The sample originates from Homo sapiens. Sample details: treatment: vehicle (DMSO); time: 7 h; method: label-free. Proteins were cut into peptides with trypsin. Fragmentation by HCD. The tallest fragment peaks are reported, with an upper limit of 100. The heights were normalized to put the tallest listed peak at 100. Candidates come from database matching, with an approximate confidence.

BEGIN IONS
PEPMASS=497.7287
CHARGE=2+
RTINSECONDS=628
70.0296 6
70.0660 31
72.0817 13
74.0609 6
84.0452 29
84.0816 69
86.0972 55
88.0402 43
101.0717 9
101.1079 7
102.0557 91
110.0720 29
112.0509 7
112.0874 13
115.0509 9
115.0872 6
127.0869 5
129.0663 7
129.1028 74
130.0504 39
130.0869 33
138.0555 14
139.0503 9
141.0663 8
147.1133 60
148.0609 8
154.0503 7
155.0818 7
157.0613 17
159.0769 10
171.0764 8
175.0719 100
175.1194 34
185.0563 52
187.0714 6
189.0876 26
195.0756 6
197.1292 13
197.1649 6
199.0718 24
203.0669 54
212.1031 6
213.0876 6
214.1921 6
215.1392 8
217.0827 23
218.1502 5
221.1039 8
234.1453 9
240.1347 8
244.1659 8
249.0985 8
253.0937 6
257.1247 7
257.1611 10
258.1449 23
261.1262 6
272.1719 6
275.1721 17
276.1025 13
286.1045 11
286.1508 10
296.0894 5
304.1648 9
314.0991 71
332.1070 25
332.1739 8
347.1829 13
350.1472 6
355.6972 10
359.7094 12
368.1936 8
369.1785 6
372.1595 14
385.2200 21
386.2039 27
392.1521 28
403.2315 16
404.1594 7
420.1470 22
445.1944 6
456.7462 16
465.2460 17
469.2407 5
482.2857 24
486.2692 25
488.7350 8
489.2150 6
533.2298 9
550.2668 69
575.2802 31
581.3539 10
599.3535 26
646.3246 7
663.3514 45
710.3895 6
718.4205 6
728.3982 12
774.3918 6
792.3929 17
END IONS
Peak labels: 84.0452 E-H2O immonium; 84.0816 K-NH3 immonium; 86.0972 L/I immonium; 88.0402 a1; 101.0717 Q immonium; 101.1079 K immonium; 102.0557 E immonium; 129.1028 y1-H2O; 130.0869 y1-NH3; 147.1133 y1; 175.0719 a2; 185.0563 b2-H2O; 203.0669 b2; 257.1611 y2-H2O; 258.1449 y2-NH3; 275.1721 y2; 314.0991 b3-H2O; 332.1070 b3; 385.2200 y3-H2O; 386.2039 y3-NH3; 403.2315 y3; 404.1594 int(M[+15.9949]QQ); 445.1944 b4; 486.2692 y4-CH4SO; 489.2150 precursor-NH3^2; 550.2668 y4; 599.3535 y5-CH4SO; 646.3246 y5-NH3; 663.3514 y5; 728.3982 y6-CH4SO; 792.3929 y6
Proposed peptide: DSEIM[+15.9949]QQK
Match probability: 99%
Modified residues: oxidation on M5 | Chemical formula: C39H67N11O17S | Calculated monoisotopic mass: 993.4437 Da | Precursor mass error: -0.9 ppm | Matched intensity: 58% | Bond coverage: 6 of 7 | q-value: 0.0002 | Observed mass: 993.443 Da | Residues the ladder does not order: D1-S2